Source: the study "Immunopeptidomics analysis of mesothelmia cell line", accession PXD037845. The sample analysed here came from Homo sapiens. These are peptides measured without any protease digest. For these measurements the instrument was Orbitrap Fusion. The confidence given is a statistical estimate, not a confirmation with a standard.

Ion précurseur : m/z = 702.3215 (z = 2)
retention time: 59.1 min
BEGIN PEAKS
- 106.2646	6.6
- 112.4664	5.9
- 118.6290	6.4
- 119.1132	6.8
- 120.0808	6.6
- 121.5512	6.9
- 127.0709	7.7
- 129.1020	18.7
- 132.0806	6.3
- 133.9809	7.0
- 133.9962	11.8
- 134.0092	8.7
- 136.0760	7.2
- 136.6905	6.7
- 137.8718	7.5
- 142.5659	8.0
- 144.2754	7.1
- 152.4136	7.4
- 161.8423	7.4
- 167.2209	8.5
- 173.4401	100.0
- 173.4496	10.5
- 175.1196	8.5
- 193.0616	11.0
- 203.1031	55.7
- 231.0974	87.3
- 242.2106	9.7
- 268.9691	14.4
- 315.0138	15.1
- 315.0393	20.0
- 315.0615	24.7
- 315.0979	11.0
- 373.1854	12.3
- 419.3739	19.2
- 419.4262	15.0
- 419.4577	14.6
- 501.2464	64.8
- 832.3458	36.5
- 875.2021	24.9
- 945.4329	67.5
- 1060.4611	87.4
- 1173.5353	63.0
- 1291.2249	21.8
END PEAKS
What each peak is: 1060.4611: y_8, 231.0974: b_2, 945.4329: y_7, 501.2464: y_3, 1173.5353: y_9, 203.1031: a_2, 832.3458: y_6, 136.0760: Imm-Y
Possible sequences:
1) TEIDLESDYRY - confident, 99%
PTMs: none; Bonds covered: 5 of 10; Protein's organism: Homo sapiens; Observed mass: 1402.628 Da; Residues the ladder does not order: T1-E2, E6-D8, Y9-Y11